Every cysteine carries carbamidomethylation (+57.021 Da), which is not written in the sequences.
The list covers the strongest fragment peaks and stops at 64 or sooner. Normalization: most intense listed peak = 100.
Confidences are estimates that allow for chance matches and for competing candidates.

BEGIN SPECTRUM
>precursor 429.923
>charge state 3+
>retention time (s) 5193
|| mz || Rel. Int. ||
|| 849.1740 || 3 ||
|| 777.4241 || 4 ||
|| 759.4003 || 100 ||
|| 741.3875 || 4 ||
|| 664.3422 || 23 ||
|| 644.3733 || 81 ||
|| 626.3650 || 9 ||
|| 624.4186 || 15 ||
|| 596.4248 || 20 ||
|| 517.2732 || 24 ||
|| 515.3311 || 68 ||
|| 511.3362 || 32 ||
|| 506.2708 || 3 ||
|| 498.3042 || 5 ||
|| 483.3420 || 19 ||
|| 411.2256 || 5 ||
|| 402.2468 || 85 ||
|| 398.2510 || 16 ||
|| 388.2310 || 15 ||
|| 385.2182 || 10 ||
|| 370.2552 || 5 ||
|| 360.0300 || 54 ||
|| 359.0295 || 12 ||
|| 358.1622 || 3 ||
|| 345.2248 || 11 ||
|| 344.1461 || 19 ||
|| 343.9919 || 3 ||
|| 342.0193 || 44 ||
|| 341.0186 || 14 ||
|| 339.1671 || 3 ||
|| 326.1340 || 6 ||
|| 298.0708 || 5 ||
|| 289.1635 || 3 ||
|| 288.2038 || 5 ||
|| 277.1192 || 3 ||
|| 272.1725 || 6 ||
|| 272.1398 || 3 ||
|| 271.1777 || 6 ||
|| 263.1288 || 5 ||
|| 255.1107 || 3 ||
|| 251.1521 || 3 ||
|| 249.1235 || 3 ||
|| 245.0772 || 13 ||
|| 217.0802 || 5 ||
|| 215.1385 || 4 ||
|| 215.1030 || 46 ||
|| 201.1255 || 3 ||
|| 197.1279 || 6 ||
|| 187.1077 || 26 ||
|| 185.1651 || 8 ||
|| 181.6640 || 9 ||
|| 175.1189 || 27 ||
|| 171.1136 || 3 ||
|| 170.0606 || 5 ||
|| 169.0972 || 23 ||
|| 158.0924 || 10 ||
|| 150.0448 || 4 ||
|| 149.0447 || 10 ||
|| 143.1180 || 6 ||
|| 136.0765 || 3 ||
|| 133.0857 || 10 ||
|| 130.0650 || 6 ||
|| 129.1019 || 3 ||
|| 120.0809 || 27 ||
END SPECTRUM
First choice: RIGALLFEVNR, probability 0.99
Formula: C58H98N18O15
Monoisotopic mass: 1286.7459 Da
Intensity explained: 24%
Backbone bonds with an ion: 7 of 10
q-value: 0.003
Protein: Conserved protein (Rv2134c, O06241)
Organism: Mycobacterium tuberculosis
Observed mass: 1286.747 Da
Peptide ends: one end was not made by the enzyme
Order not shown by the fragments: R1-A4
Ions assigned:
m/z 120.0809: Imm-F
m/z 158.0924: y1-NH3
m/z 175.1189: y1
m/z 289.1635: y2
m/z 370.2552: a4
m/z 388.2310: y3
m/z 398.2510: b4
m/z 483.3420: a5
m/z 511.3362: b5
m/z 517.2732: y4
m/z 596.4248: a6
m/z 624.4186: b6
m/z 664.3422: y5
m/z 777.4241: y6

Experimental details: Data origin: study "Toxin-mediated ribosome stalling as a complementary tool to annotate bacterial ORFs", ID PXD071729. Sample origin: Mycobacterium tuberculosis H37Rv. Digestion protease: trypsin. Instrument: Orbitrap Eclipse.